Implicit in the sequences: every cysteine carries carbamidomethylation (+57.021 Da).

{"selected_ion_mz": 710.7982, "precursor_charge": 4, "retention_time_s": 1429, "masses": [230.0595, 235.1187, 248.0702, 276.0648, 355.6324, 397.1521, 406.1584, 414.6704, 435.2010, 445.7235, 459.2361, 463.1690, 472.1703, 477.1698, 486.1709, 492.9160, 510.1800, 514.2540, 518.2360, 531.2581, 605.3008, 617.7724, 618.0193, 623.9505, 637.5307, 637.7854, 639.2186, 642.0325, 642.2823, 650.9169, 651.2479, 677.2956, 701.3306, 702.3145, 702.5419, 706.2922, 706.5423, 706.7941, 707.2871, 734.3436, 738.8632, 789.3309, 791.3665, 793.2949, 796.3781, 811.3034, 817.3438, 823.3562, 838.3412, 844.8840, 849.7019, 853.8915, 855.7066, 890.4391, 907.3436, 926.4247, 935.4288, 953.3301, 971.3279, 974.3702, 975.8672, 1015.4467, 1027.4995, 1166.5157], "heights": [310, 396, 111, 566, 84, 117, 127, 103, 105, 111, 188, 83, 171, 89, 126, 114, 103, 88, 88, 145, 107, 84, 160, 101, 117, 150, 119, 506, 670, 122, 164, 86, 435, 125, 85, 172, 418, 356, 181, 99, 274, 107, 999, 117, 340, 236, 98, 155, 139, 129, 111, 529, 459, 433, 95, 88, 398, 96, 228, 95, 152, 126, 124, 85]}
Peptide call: CDPHEATCYDDGKTYHVGEQW[Oxidation]QK - 70%
Measured neutral mass: 2839.164 Da
Peak identities:
* 791.3665 = y(6)
* 642.2823 = y(21)^4 isotope
* 276.0648 = b(2)
* 853.8915 = y(14)^2
* 642.0325 = y(21)^4
* 855.7066 = y(21)^3
* 890.4391 = y(7)
* 706.5423 = prec-NH3^4
* 935.4288 = y(15)^2
* 235.1187 = internal-PH
* 706.7941 = prec-NH3^4 isotope
* 796.3781 = y(13)^2
* 738.8632 = y(12)^2
* 811.3034 = b(7)
* 971.3279 = b(8)
* 459.2361 = y(3)-H2O
* 706.2922 = prec-H2O^4
* 651.2479 = b(16)^3 isotope
* 618.0193 = y(20)^4 isotope
* 823.3562 = y(20)^3
* 975.8672 = b(16)^2
* 637.7854 = y(10)-NH3^2
* 531.2581 = y(13)^3
* 844.8840 = y(14)-H2O^2
* 406.1584 = b(7)^2
* 486.1709 = b(8)^2
* 1015.4467 = y(16)^2
* 1027.4995 = y(8)
* 650.9169 = b(16)^3
* 639.2186 = b(5)
* 397.1521 = b(7)-H2O^2
* 793.2949 = b(7)-H2O
* 492.9160 = y(12)^3
* 445.7235 = y(7)^2
* 248.0702 = a(2)
* 605.3008 = y(4)
* 435.2010 = internal-PHEA
* 510.1800 = b(4)
* 623.9505 = y(15)^3
* 734.3436 = y(5)
* 953.3301 = b(8)-H2O
* 907.3436 = b(15)^2
* 477.1698 = b(8)-H2O^2
* 514.2540 = y(8)^2
* 926.4247 = y(15)-H2O^2
* 677.2956 = y(16)^3
* 355.6324 = b(6)^2
* 617.7724 = y(20)^4

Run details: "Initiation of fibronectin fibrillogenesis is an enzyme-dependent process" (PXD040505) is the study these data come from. Species: Homo sapiens. Enzyme used for proteolysis: trypsin. Fragmentation: HCD.